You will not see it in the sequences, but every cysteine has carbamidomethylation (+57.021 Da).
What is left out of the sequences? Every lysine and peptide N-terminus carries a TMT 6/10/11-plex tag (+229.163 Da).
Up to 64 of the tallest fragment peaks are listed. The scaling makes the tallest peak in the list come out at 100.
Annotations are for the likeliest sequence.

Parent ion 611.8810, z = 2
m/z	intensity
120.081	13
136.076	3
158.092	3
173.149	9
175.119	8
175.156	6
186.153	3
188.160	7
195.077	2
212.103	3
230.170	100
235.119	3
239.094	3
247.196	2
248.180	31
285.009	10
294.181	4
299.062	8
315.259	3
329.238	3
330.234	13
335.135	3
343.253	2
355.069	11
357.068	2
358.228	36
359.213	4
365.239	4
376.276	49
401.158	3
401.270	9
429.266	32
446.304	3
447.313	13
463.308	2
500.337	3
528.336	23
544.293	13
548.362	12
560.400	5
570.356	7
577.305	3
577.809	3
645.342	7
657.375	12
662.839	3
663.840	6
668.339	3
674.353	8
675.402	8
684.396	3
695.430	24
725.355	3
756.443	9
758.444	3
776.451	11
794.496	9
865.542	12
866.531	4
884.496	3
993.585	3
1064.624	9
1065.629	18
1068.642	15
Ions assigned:
mz,ion
376.276,y1 +K
447.313,y2 +A
548.362,y3 +T
695.430,y4 +F
794.496,y5 +V
865.542,y6 +A
358.228,b1 +Q
429.266,b2 +A
528.336,b3 +V
675.402,b4 +F
776.451,b5 +T
758.444,b5-H2O
330.234,a1
401.270,a2
500.337,a3
120.081,imm F
230.170,tag ion
First choice: QAVFTAK (prob. 99%)
Formula: C51[13C]8H97N11[15N]2O14 | Bond coverage: 6 of 6 | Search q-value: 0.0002 | Protein: Ubiquitin carboxyl-terminal hydrolase 34 (USP34, Q70CQ2) | Protein's organism: Homo sapiens | Observed mass: 1221.747 Da | Order taken from the database: none

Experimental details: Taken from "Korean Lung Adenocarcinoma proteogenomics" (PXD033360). Sample origin: Homo sapiens. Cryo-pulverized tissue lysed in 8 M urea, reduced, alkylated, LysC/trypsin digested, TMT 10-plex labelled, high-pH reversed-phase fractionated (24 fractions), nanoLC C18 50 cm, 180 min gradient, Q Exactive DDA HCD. The digest was prepared with trypsin. Spectra were acquired by HCD fragmentation; the instrument was Q Exactive.